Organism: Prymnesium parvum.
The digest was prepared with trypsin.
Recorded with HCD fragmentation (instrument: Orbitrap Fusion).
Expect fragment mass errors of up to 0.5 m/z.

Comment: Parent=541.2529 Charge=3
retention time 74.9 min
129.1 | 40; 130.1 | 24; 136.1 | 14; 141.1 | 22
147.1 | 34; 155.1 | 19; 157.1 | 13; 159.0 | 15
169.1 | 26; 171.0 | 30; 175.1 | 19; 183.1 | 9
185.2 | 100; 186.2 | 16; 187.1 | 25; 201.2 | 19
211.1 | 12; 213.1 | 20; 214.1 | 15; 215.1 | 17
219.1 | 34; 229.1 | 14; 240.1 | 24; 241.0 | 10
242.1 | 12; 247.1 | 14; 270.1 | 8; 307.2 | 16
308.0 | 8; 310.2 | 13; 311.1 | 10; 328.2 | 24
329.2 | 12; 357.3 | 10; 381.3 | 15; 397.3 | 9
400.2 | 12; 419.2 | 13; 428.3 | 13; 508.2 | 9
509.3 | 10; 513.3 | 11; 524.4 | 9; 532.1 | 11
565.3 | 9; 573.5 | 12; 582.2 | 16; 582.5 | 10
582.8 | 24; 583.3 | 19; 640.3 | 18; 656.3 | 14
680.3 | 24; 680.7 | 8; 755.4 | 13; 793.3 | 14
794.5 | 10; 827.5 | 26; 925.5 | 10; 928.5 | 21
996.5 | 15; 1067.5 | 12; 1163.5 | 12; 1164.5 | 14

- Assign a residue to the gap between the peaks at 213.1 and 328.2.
  The gap equals 115.1 and corresponds to aspartate (D), which has a residue mass of 115.0.

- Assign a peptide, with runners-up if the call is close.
  IVDMPAAMHTTFC[Carbamidomethyl]K
P(correct): 99%
Also possible: -

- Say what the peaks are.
  129.1 y1-H2O, 147.1 y1, 185.2 a2, 213.1 b2, 307.2 y2, 310.2 b3-H2O, 328.2 b3, 397.3 y6++, 582.2 y10++, 656.3 y5, 793.3 y6, 1067.5 b10, 1163.5 y10

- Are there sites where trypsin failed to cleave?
  Missed sites: 0.

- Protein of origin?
  NAD-dependent epimerase/dehydratase domain-containing protein (AB1Y20_001196, A0AB34K807), residues 1112 to 1125.

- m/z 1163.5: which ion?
  m/z 1163.5 corresponds to y10, i.e. the last 10 residues (PAAMHTTFCK), charge 1+.